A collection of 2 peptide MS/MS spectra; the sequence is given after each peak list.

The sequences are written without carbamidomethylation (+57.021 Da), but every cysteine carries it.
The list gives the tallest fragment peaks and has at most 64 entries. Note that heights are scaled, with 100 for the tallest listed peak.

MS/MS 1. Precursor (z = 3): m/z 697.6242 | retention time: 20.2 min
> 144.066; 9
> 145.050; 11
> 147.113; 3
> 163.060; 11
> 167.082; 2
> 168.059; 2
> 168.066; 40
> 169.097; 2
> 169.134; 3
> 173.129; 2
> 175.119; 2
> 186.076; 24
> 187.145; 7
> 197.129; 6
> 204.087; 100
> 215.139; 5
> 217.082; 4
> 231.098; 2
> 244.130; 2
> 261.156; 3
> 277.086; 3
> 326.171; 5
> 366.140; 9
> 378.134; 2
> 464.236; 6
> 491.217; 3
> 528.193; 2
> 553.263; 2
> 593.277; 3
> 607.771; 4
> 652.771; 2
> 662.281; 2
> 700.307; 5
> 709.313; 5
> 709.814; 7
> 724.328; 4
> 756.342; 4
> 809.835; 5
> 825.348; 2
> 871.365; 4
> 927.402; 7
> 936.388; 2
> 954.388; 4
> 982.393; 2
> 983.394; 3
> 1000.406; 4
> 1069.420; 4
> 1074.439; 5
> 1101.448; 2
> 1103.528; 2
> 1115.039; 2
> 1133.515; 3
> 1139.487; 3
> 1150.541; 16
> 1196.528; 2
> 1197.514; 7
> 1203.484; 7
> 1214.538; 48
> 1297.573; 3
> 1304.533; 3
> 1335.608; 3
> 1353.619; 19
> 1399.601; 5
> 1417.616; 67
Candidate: LTEM[+15.9949]GNYENK with an N-glycan of about 876 Da, composition not settled
Est. probability: 0.90
Precursor neutral mass: 2089.851 Da
Labelled peaks: 204.087 is oxonium HexNAc | 1417.616 is Y1 | 1214.538 is Y0 | 168.066 is oxonium HexNAc-2H2O | 186.076 is oxonium HexNAc-H2O | 144.066 is oxonium HexNAc fragment | 366.140 is oxonium HexHexNAc | 709.814 is Y1++ iso1 | 187.145 is a2 | 197.129 is b2-H2O | 709.313 is Y1++ | 215.139 is b2 | 326.171 is b3-H2O | 871.365 is y7 | 607.771 is Y0++ | 724.328 is y6 | 1000.406 is y8 | 954.388 is b8 | 147.113 is y1 | 277.086 is internal EM[+15.9949] | 491.217 is b4 | 261.156 is y2 | 983.394 is y8-H2O iso1 | 553.263 is y4 | 982.393 is y8-H2O | 244.130 is y2-NH3 | 662.281 is b6 | 1101.448 is y9 | 378.134 is internal TEM[+15.9949] | 825.348 is b7 | 231.098 is internal TE | 528.193 is oxonium Hex2HexNAc

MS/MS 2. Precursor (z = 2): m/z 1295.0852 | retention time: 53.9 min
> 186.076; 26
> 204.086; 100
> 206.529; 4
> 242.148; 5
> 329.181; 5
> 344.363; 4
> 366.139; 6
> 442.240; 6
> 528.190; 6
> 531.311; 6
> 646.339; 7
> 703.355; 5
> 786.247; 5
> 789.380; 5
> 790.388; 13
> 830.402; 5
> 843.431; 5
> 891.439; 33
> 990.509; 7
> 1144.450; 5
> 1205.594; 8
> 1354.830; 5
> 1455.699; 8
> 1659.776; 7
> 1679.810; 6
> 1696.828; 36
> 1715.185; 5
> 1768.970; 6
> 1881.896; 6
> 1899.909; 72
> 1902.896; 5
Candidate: IQSYTN[+892.3172]VTSGDAEALK
Est. probability: 0.90
Chemical formula: C106H173N21O53
Precursor neutral mass: 2588.156 Da
Labelled peaks: 204.086 is oxonium HexNAc | 1899.909 is Y1 | 1696.828 is Y0 | 891.439 is y9 | 186.076 is oxonium HexNAc-H2O | 790.388 is y8 | 1455.699 is y14 | 1205.594 is y12 | 990.509 is y10 | 646.339 is y6 | 531.311 is y5 | 366.139 is oxonium HexHexNAc | 528.190 is oxonium Hex2HexNAc | 329.181 is b3 | 703.355 is y7 | 789.380 is b7-NH3 | 242.148 is b2

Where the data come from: The material is from Sparus aurata. The digest was prepared with trypsin. Instrument of acquisition: Q Exactive.